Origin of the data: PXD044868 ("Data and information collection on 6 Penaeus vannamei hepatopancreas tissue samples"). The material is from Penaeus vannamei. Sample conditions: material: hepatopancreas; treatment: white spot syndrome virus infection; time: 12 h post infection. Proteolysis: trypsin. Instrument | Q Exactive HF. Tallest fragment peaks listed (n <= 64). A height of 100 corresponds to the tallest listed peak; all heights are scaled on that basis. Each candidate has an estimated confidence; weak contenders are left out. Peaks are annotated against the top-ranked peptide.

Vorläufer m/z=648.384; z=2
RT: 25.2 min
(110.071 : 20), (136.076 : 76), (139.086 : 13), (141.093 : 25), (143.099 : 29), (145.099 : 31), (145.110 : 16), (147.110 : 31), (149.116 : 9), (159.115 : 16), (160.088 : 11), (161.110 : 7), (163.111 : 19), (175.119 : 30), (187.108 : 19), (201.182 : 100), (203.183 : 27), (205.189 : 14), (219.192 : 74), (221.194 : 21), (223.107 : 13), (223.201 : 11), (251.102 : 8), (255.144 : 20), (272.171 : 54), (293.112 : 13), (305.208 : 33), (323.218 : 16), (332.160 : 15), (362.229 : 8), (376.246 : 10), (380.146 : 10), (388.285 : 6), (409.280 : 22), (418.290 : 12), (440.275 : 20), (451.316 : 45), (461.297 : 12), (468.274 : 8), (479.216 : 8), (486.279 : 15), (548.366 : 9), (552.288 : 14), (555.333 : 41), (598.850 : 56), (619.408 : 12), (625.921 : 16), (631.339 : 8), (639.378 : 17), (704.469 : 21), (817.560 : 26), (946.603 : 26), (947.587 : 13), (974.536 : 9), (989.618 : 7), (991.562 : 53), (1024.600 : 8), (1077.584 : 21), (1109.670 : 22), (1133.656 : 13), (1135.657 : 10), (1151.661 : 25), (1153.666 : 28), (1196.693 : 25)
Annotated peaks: 136.08 Imm-Y; 159.12 a2; 175.12 y1; 187.11 b2; 255.14 y2-NH3; 272.17 y2; 332.16 b3-H2O; 380.15 internal SYE; 409.28 y4++; 479.22 b4; 555.33 y6++; 598.85 y7++; 639.38 prec-H2O++; 704.47 y3; 817.56 y4; 946.60 y5; 1024.60 b6; 1109.67 y6; 1196.69 y7
Top candidate: VSYELK(itraq8)PR, almost certain, 99%
Modified residues: an iTRAQ 8-plex tag on K6 | Formula: C52[13C]7H98N15[15N]O16 | Matched intensity: 36% | Bond coverage: 7 of 7 | From protein: UDP-glucose 4-epimerase (C7M84_014455, A0A423STC5) | Position in protein: 289-296 | Measured neutral mass: 1294.753 Da